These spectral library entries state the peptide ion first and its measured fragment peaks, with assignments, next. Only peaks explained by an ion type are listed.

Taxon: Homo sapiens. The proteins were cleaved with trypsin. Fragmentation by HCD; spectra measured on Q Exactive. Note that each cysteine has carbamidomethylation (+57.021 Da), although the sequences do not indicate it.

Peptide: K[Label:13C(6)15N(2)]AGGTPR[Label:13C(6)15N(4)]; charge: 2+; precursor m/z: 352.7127
mz: 185.13 abundance: 11 assignment: y1
mz: 282.18 abundance: 9 assignment: y2
mz: 343.70 abundance: 5 assignment: prec-H2O²⁺
mz: 497.27 abundance: 57 assignment: y5
mz: 550.29 abundance: 5 assignment: y6-H2O
mz: 568.31 abundance: 100 assignment: y6
Certainty: 99%

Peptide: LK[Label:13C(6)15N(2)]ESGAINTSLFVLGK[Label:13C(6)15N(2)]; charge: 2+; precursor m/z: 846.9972
mz: 102.06 abundance: 6 assignment: E immonium
mz: 120.08 abundance: 31 assignment: F immonium
mz: 137.12 abundance: 100 assignment: y1-H2O
mz: 155.13 abundance: 11 assignment: y1
mz: 194.14 abundance: 6 assignment: y2-H2O
mz: 212.15 abundance: 29 assignment: y2
mz: 216.10 abundance: 5 assignment: SGA internal
mz: 250.20 abundance: 18 assignment: b2
mz: 325.23 abundance: 21 assignment: y3
mz: 329.18 abundance: 3 assignment: INT internal
mz: 345.14 abundance: 4 assignment: ESGA internal
mz: 361.23 abundance: 4 assignment: b3-H2O
mz: 379.24 abundance: 12 assignment: b3
mz: 424.30 abundance: 7 assignment: y4
mz: 571.37 abundance: 8 assignment: y5
mz: 594.33 abundance: 7 assignment: b6
mz: 684.45 abundance: 3 assignment: y6
mz: 771.48 abundance: 3 assignment: y7
mz: 790.45 abundance: 4 assignment: y15²⁺
mz: 790.95 abundance: 5 assignment: y15²⁺ isotope
mz: 986.57 abundance: 11 assignment: y9
mz: 1099.65 abundance: 5 assignment: y10
mz: 1227.70 abundance: 5 assignment: y12
mz: 1269.69 abundance: 3 assignment: b12
mz: 1314.74 abundance: 7 assignment: y13
mz: 1443.78 abundance: 10 assignment: y14
Certainty: 99%